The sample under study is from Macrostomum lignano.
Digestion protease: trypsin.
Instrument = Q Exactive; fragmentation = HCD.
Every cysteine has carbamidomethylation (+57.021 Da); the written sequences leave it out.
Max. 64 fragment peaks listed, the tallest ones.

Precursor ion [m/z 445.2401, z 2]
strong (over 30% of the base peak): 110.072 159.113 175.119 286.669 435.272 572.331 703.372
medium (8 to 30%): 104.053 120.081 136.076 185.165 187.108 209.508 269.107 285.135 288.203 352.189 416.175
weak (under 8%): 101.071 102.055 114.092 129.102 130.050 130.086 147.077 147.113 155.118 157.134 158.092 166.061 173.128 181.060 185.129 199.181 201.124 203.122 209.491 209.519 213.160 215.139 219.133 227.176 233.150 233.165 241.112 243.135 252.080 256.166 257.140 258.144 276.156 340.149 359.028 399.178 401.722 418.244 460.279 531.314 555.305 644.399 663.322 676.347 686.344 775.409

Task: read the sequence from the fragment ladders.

Since the precursor at m/z 445.2401 has charge 2+, its neutral mass is 888.466 Da.

Starting from water plus a proton (19.018), the y series reads from the C-terminus:
y1 175.119: +156.101 = R
y2 288.203: +113.084 = L/I
y3 435.272: +147.069 = F
y4 572.331: +137.059 = H
y5 703.372: +131.041 = M
Subtract the last y ion from the whole peptide (MH+): 186.10 = a mass that would fit S + V

Reading, N- to C-terminus: [186.10]MHFLR (unresolved stretches are given as masses). L stands for leucine or isoleucine, which have the same mass.

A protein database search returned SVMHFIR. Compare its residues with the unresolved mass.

186.10: SV, 186.100 by calculation
Its calculated mass is 888.464 Da, and the precursor gives 888.466.

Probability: 99%
Identified fragments: imm. M 104.053, imm. H 110.072, imm. F 120.081, y1-NH3 158.092, a2 159.113, y1 175.119, b2 187.108, internal-MH-CO 241.112, internal-HF-CO 257.140, internal-MH 269.107, internal-HF 285.135, y4²⁺ 286.669, y2 288.203, y5²⁺ 352.189, y6²⁺ 401.722, internal-MHF 416.175, y3-NH3 418.244, y3 435.272, y4-NH3 555.305, y4 572.331, y5-NH3 686.344, y5 703.372